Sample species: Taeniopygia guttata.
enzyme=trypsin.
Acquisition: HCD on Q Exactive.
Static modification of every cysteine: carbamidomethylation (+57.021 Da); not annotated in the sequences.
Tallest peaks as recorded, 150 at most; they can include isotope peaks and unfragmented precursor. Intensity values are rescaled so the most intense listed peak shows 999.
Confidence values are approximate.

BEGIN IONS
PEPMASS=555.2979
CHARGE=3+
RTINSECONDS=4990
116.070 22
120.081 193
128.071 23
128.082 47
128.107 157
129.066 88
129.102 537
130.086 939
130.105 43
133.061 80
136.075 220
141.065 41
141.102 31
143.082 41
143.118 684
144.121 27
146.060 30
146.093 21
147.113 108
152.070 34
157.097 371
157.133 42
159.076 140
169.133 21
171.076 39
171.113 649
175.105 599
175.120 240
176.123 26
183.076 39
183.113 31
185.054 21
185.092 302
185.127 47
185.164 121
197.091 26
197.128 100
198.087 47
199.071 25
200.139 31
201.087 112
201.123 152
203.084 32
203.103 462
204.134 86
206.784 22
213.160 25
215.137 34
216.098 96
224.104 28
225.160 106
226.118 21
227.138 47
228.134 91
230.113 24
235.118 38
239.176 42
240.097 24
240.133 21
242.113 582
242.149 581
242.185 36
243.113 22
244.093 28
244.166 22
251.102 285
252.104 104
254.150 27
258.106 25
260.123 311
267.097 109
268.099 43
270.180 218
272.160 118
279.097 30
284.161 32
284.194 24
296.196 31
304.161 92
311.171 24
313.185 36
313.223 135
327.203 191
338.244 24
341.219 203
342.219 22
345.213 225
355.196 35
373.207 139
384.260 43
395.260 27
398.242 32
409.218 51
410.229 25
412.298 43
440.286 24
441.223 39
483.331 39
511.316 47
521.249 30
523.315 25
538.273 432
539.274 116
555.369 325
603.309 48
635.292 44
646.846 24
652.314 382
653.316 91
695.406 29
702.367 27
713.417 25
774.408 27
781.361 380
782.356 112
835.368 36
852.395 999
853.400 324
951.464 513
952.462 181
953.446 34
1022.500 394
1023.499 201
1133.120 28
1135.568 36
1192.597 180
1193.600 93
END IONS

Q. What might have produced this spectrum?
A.
* TTGLVGLAVAENPHER: 0.99

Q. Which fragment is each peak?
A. int VG-CO at 129.102, int VG-CO 13C at 130.105, int TG-H2O at 141.065, int GL-CO at 143.118, int GL-CO 13C at 144.121, int VG at 157.097, int LA-CO at 157.133, int TG at 159.076, int GL at 171.113, a2 at 175.105, y1 at 175.120, y1 13C at 176.123, int AE-H2O at 183.076, b2-H2O at 185.092, int LA at 185.127, int LV-CO at 185.164, int AE at 201.087, b2 at 203.103, int LV at 213.160, int EN-CO at 216.098, int PH at 235.118, b3-H2O at 242.113, int GLA at 242.149, int EN at 244.093, int TGL-H2O at 254.150, b3 at 260.123, int GLV at 270.180, int TGL at 272.160, y2 at 304.161, int GLVG at 327.203, int VGLA at 341.219, int VGLA 13C at 342.219, a4 at 345.213, b4-H2O at 355.196, b4 at 373.207, y3 at 441.223, y4-NH3 at 521.249, y4 at 538.273, y4 13C at 539.274, y5-NH3 at 635.292, y5 at 652.314, y5 13C at 653.316, b8-H2O at 695.406, b8 at 713.417, y6 at 781.361, y7-NH3 at 835.368, y7 at 852.395, y7 13C at 853.400, y8 at 951.464, y8 13C at 952.462, y9 at 1022.500, y9 13C at 1023.499, y11 at 1192.597, y11 13C at 1193.600

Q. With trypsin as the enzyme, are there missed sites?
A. Missed sites: 0.

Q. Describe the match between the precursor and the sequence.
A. Calculation gives m/z 555.2969, hence an error of +1.8 ppm.

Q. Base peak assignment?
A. m/z 852.395 represents y7, namely the last 7 residues (AENPHER), charge 1+.

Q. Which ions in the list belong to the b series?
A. b2, b3, b4 and b8.